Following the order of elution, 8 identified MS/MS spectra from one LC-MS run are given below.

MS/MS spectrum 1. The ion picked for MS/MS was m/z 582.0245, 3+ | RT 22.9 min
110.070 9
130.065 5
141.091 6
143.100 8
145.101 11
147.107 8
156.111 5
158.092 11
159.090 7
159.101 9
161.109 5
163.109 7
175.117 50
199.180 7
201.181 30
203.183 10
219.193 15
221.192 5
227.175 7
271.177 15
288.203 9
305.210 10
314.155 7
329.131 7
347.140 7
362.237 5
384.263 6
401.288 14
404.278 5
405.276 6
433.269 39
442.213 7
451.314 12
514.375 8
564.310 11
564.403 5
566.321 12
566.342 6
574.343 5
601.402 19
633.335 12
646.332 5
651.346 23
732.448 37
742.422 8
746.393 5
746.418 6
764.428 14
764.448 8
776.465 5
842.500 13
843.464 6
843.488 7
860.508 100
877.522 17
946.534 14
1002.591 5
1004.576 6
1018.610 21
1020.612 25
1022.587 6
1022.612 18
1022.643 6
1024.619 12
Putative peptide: [+304.2054]-MQSLK[+304.2054]FLIR
Conf.: fairly confident
Other candidates: none close
Bonds covered: 6 of 8
Fragment ions:
110.070 9 ?
130.065 5 ?
141.091 6 ?
143.100 8 ?
145.101 11 ?
147.107 8 ?
156.111 5 ?
158.092 11 y1-NH3+
159.090 7 ?
159.101 9 ?
161.109 5 ?
163.109 7 ?
175.117 50 y1+
199.180 7 ?
201.181 30 ?
203.183 10 ?
219.193 15 ?
221.192 5 ?
227.175 7 ?
271.177 15 y2-NH3+
288.203 9 y2+
305.210 10 ?
314.155 7 ?
329.131 7 ?
347.140 7 ?
362.237 5 ?
384.263 6 y3-NH3+
401.288 14 y3+
404.278 5 ?
405.276 6 ?
433.269 39 ?
442.213 7 ?
451.314 12 ?
514.375 8 ?
564.310 11 b2+
564.403 5 ?
566.321 12 ?
566.342 6 ?
574.343 5 ?
601.402 19 ?
633.335 12 b3-H2O+
646.332 5 ?
651.346 23 b3+
732.448 37 ?
742.422 8 ?
746.393 5 ?
746.418 6 b4-H2O+
764.428 14 b4+
764.448 8 ?
776.465 5 ?
842.500 13 ?
843.464 6 ?
843.488 7 ?
860.508 100 ?
877.522 17 ?
946.534 14 ?
1002.591 5 ?
1004.576 6 ?
1018.610 21 ?
1020.612 25 ?
1022.587 6 ?
1022.612 18 ?
1022.643 6 ?
1024.619 12 ?

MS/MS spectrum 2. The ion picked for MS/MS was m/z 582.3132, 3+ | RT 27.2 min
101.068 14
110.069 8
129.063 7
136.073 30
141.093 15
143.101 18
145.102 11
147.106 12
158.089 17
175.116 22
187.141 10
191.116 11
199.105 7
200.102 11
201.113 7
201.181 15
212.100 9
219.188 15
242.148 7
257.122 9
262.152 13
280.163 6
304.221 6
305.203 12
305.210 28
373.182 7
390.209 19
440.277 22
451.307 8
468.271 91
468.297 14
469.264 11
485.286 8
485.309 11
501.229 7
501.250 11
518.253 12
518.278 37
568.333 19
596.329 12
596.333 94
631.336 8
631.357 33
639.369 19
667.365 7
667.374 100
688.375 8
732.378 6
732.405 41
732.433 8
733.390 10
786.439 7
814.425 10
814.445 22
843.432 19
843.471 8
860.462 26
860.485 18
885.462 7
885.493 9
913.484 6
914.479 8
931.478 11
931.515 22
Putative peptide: [+304.2054]-YQAFAQTLQQSR
Conf.: confident
Other candidates: none close
Bonds covered: 11 of 11
Fragment ions:
101.068 14 ?
110.069 8 ?
129.063 7 ?
136.073 30 Y immonium
141.093 15 ?
143.101 18 ?
145.102 11 ?
147.106 12 ?
158.089 17 ?
175.116 22 y1+
187.141 10 ?
191.116 11 ?
199.105 7 ?
200.102 11 internal-QA
201.113 7 ?
201.181 15 ?
212.100 9 ?
219.188 15 ?
242.148 7 ?
257.122 9 ?
262.152 13 y2+
280.163 6 ?
304.221 6 ?
305.203 12 ?
305.210 28 ?
373.182 7 y3-NH3+
390.209 19 y3+
440.277 22 a1+
451.307 8 ?
468.271 91 b1+
468.297 14 ?
469.264 11 ?
485.286 8 ?
485.309 11 ?
501.229 7 ?
501.250 11 y4-NH3+
518.253 12 ?
518.278 37 y4+
568.333 19 a2+
596.329 12 ?
596.333 94 b2+
631.336 8 ?
631.357 33 y5+
639.369 19 a3+
667.365 7 ?
667.374 100 b3+
688.375 8 ?
732.378 6 ?
732.405 41 y6+
732.433 8 ?
733.390 10 ?
786.439 7 ?
814.425 10 ?
814.445 22 b4+
843.432 19 y7-NH3+
843.471 8 ?
860.462 26 y7+
860.485 18 ?
885.462 7 b5+
885.493 9 ?
913.484 6 y8-H2O+
914.479 8 y8-NH3+
931.478 11 y8+
931.515 22 ?

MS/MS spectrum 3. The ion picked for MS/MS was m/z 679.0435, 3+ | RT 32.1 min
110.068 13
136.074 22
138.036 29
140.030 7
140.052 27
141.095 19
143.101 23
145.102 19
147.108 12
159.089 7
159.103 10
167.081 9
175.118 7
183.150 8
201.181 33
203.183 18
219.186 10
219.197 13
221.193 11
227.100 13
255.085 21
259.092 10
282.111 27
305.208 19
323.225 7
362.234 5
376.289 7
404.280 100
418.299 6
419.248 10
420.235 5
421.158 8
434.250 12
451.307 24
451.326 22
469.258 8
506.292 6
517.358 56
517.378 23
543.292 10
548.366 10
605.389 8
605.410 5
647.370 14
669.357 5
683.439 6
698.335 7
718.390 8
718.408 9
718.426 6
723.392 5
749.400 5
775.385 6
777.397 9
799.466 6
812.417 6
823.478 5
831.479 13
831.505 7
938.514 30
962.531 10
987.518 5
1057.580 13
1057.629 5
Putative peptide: [+304.2054]-GGLDALMEPELGPK[+304.2054]
Conf.: fairly confident
Other candidates: none close
Bonds covered: 9 of 13
Fragment ions:
110.068 13 ?
136.074 22 ?
138.036 29 ?
140.030 7 ?
140.052 27 ?
141.095 19 ?
143.101 23 ?
145.102 19 ?
147.108 12 ?
159.089 7 ?
159.103 10 ?
167.081 9 ?
175.118 7 ?
183.150 8 ?
201.181 33 ?
203.183 18 ?
219.186 10 ?
219.197 13 ?
221.193 11 ?
227.100 13 ?
255.085 21 ?
259.092 10 ?
282.111 27 ?
305.208 19 ?
323.225 7 ?
362.234 5 b1+
376.289 7 ?
404.280 100 ?
418.299 6 ?
419.248 10 b2+
420.235 5 ?
421.158 8 ?
434.250 12 ?
451.307 24 ?
451.326 22 y1+
469.258 8 ?
506.292 6 ?
517.358 56 ?
517.378 23 ?
543.292 10 ?
548.366 10 y2+
605.389 8 y3+
605.410 5 ?
647.370 14 b4+
669.357 5 ?
683.439 6 ?
698.335 7 ?
718.390 8 ?
718.408 9 b5+
718.426 6 ?
723.392 5 ?
749.400 5 ?
775.385 6 ?
777.397 9 ?
799.466 6 ?
812.417 6 ?
823.478 5 ?
831.479 13 b6+
831.505 7 ?
938.514 30 ?
962.531 10 b7+
987.518 5 ?
1057.580 13 ?
1057.629 5 ?

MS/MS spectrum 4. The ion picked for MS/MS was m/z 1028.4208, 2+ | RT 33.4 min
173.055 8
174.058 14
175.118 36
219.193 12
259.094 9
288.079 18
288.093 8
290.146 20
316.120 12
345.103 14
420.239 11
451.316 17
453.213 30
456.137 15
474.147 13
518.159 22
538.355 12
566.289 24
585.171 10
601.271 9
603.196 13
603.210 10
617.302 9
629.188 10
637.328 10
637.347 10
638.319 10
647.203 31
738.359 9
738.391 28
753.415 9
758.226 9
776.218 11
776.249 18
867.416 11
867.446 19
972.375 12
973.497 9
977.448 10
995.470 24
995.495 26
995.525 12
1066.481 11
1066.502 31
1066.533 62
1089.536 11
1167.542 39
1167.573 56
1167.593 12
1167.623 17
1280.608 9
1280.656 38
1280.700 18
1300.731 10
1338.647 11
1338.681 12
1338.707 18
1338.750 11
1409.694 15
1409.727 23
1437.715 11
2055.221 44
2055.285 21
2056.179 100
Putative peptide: [+42.0106]-MDGDGEELTAQETALYDR
Conf.: confident
Other candidates: none close
Bonds covered: 14 of 17
Fragment ions:
173.055 8 ?
174.058 14 b1+
175.118 36 y1+
219.193 12 ?
259.094 9 ?
288.079 18 ?
288.093 8 ?
290.146 20 y2+
316.120 12 ?
345.103 14 internal-DGDG
420.239 11 ?
451.316 17 ?
453.213 30 y3+
456.137 15 ?
474.147 13 ?
518.159 22 b5+
538.355 12 ?
566.289 24 y4+
585.171 10 ?
601.271 9 ?
603.196 13 ?
603.210 10 ?
617.302 9 ?
629.188 10 b6-H2O+
637.328 10 y5+
637.347 10 ?
638.319 10 ?
647.203 31 b6+
738.359 9 ?
738.391 28 y6+
753.415 9 ?
758.226 9 b7-H2O+
776.218 11 ?
776.249 18 b7+
867.416 11 y7+
867.446 19 ?
972.375 12 b9-H2O+
973.497 9 ?
977.448 10 ?
995.470 24 y8+
995.495 26 ?
995.525 12 ?
1066.481 11 ?
1066.502 31 y9+
1066.533 62 ?
1089.536 11 ?
1167.542 39 ?
1167.573 56 y10+
1167.593 12 ?
1167.623 17 ?
1280.608 9 ?
1280.656 38 y11+
1280.700 18 ?
1300.731 10 ?
1338.647 11 ?
1338.681 12 ?
1338.707 18 ?
1338.750 11 ?
1409.694 15 y12+
1409.727 23 ?
1437.715 11 ?
2055.221 44 ?
2055.285 21 ?
2056.179 100 ?

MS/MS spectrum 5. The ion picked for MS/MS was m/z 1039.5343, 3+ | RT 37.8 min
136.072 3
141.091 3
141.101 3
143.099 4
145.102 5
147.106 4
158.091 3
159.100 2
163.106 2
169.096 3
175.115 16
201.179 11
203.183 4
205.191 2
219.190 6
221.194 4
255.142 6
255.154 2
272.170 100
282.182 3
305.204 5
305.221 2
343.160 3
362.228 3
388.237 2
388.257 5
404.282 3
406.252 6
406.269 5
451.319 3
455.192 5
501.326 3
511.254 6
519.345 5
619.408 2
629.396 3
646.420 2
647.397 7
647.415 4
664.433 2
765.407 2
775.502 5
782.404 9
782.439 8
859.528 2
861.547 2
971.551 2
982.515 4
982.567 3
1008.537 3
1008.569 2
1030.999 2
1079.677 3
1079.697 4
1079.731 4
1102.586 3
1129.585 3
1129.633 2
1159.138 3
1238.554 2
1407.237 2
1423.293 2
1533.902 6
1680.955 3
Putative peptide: [+304.2054]-TLQK[+304.2054]PGGAGDFGSYFSLPALNDPR
Conf.: fairly confident
Other candidates: none close
Bonds covered: 11 of 23
Fragment ions:
136.072 3 Y immonium
141.091 3 ?
141.101 3 internal-PA-CO
143.099 4 ?
145.102 5 ?
147.106 4 ?
158.091 3 y1-NH3+
159.100 2 ?
163.106 2 ?
169.096 3 internal-PA
175.115 16 y1+
201.179 11 ?
203.183 4 ?
205.191 2 ?
219.190 6 ?
221.194 4 ?
255.142 6 y2-NH3+
255.154 2 ?
272.170 100 y2+
282.182 3 ?
305.204 5 ?
305.221 2 ?
343.160 3 internal-LND
362.228 3 ?
388.237 2 ?
388.257 5 ?
404.282 3 ?
406.252 6 b1+
406.269 5 ?
451.319 3 ?
455.192 5 ?
501.326 3 b2-H2O+
511.254 6 internal-YFSL
519.345 5 b2+
619.408 2 a3+
629.396 3 b3-H2O+
646.420 2 ?
647.397 7 b3+
647.415 4 ?
664.433 2 ?
765.407 2 ?
775.502 5 ?
782.404 9 y7+
782.439 8 ?
859.528 2 ?
861.547 2 ?
971.551 2 ?
982.515 4 y9+
982.567 3 ?
1008.537 3 ?
1008.569 2 ?
1030.999 2 ?
1079.677 3 ?
1079.697 4 b4+
1079.731 4 ?
1102.586 3 b16-H2O++
1129.585 3 y10+
1129.633 2 ?
1159.138 3 b17-H2O++
1238.554 2 ?
1407.237 2 ?
1423.293 2 ?
1533.902 6 b10+
1680.955 3 b11+

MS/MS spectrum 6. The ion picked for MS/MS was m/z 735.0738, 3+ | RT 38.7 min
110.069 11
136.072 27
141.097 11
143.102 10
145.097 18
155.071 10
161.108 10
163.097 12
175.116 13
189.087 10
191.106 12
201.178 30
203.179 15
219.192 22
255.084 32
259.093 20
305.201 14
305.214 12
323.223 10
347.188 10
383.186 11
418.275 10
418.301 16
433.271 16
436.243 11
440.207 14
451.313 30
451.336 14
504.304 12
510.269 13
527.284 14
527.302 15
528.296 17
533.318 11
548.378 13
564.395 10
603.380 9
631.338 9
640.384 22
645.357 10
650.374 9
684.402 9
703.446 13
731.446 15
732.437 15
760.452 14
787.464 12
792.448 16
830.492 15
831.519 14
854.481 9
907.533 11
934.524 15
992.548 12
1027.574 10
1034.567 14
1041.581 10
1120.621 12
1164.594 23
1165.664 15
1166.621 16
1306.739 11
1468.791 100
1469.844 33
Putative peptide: [+304.2054]-QAVQVPGVEGFFIPPGTR
Conf.: fairly confident
Other candidates: none close
Bonds covered: 10 of 17
Fragment ions:
110.069 11 ?
136.072 27 ?
141.097 11 ?
143.102 10 ?
145.097 18 ?
155.071 10 ?
161.108 10 ?
163.097 12 ?
175.116 13 y1+
189.087 10 ?
191.106 12 ?
201.178 30 ?
203.179 15 ?
219.192 22 ?
255.084 32 ?
259.093 20 ?
305.201 14 ?
305.214 12 intact tag
323.223 10 ?
347.188 10 ?
383.186 11 ?
418.275 10 ?
418.301 16 ?
433.271 16 b1+
436.243 11 ?
440.207 14 ?
451.313 30 ?
451.336 14 ?
504.304 12 b2+
510.269 13 y5-NH3+
527.284 14 ?
527.302 15 y5+
528.296 17 ?
533.318 11 ?
548.378 13 ?
564.395 10 ?
603.380 9 b3+
631.338 9 ?
640.384 22 y6+
645.357 10 ?
650.374 9 ?
684.402 9 ?
703.446 13 a4+
731.446 15 b4+
732.437 15 ?
760.452 14 ?
787.464 12 y7+
792.448 16 ?
830.492 15 b5+
831.519 14 ?
854.481 9 ?
907.533 11 ?
934.524 15 y8+
992.548 12 ?
1027.574 10 ?
1034.567 14 ?
1041.581 10 ?
1120.621 12 ?
1164.594 23 ?
1165.664 15 ?
1166.621 16 ?
1306.739 11 ?
1468.791 100 ?
1469.844 33 ?

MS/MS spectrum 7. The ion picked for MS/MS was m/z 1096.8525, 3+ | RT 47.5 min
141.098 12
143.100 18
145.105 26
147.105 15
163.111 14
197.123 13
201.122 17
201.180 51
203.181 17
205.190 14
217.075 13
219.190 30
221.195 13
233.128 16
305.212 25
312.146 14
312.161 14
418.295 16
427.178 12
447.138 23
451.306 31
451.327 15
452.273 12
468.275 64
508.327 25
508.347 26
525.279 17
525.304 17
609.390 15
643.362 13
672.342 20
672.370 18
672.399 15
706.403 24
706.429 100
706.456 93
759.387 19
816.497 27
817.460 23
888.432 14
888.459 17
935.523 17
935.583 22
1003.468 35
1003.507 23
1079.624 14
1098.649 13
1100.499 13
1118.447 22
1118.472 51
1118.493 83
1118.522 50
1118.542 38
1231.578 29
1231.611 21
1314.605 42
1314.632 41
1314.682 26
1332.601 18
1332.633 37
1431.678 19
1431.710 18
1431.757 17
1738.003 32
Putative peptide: [+304.2054]-YGFSEDDITVLIDTDDSYTQPTGK[+304.2054]
Conf.: confident
Other candidates: none close
Bonds covered: 14 of 23
Fragment ions:
141.098 12 ?
143.100 18 ?
145.105 26 ?
147.105 15 ?
163.111 14 ?
197.123 13 ?
201.122 17 ?
201.180 51 ?
203.181 17 ?
205.190 14 ?
217.075 13 ?
219.190 30 ?
221.195 13 ?
233.128 16 ?
305.212 25 intact tag
312.146 14 ?
312.161 14 ?
418.295 16 ?
427.178 12 ?
447.138 23 internal-SEDD
451.306 31 ?
451.327 15 y1+
452.273 12 ?
468.275 64 b1+
508.327 25 ?
508.347 26 y2+
525.279 17 ?
525.304 17 b2+
609.390 15 y3+
643.362 13 ?
672.342 20 ?
672.370 18 b3+
672.399 15 ?
706.403 24 ?
706.429 100 y4+
706.456 93 ?
759.387 19 b4+
816.497 27 y5-H2O+
817.460 23 y5-NH3+
888.432 14 b5+
888.459 17 ?
935.523 17 ?
935.583 22 ?
1003.468 35 b6+
1003.507 23 ?
1079.624 14 ?
1098.649 13 ?
1100.499 13 b7-H2O+
1118.447 22 ?
1118.472 51 ?
1118.493 83 b7+
1118.522 50 ?
1118.542 38 ?
1231.578 29 b8+
1231.611 21 ?
1314.605 42 b9-H2O+
1314.632 41 ?
1314.682 26 ?
1332.601 18 ?
1332.633 37 b9+
1431.678 19 ?
1431.710 18 b10+
1431.757 17 ?
1738.003 32 ?

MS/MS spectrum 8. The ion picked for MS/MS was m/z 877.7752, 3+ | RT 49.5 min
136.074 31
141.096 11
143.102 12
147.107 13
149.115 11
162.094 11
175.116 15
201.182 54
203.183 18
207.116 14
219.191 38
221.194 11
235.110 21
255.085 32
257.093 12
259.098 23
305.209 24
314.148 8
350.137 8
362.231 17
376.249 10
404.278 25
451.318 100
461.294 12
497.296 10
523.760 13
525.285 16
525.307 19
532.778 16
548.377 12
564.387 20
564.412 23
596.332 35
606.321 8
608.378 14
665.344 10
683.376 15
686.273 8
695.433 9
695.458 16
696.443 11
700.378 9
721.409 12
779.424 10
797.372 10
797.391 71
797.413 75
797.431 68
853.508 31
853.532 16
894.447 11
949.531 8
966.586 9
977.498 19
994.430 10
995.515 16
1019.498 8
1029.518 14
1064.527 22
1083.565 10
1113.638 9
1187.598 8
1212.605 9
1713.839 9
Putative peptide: [+304.2054]-GYASNPTSFSSDFISAMIK[+304.2054]
Conf.: confident
Other candidates: none close
Bonds covered: 12 of 18
Fragment ions:
136.074 31 Y immonium
141.096 11 ?
143.102 12 ?
147.107 13 ?
149.115 11 ?
162.094 11 ?
175.116 15 ?
201.182 54 ?
203.183 18 ?
207.116 14 ?
219.191 38 ?
221.194 11 ?
235.110 21 ?
255.085 32 ?
257.093 12 ?
259.098 23 ?
305.209 24 intact tag
314.148 8 ?
350.137 8 ?
362.231 17 b1+
376.249 10 ?
404.278 25 ?
451.318 100 y1+
461.294 12 ?
497.296 10 a2+
523.760 13 ?
525.285 16 ?
525.307 19 b2+
532.778 16 ?
548.377 12 ?
564.387 20 ?
564.412 23 y2+
596.332 35 b3+
606.321 8 ?
608.378 14 ?
665.344 10 b4-H2O+
683.376 15 b4+
686.273 8 ?
695.433 9 y3+
695.458 16 ?
696.443 11 ?
700.378 9 ?
721.409 12 ?
779.424 10 ?
797.372 10 ?
797.391 71 ?
797.413 75 b5+
797.431 68 ?
853.508 31 y5+
853.532 16 ?
894.447 11 b6+
949.531 8 ?
966.586 9 y6+
977.498 19 b7-H2O+
994.430 10 ?
995.515 16 b7+
1019.498 8 ?
1029.518 14 ?
1064.527 22 b8-H2O+
1083.565 10 ?
1113.638 9 ?
1187.598 8 ?
1212.605 9 b9-NH3+
1713.839 9 ?

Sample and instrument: The sample was sourced from Arachis hypogaea. Recorded for this sample: run type: fraction series; material: shell; extract: high-pH reversed-phase peptide fraction; itraq channels: mixed treatment conditions. The digest was prepared with trypsin. Instrument | TripleTOF 5600.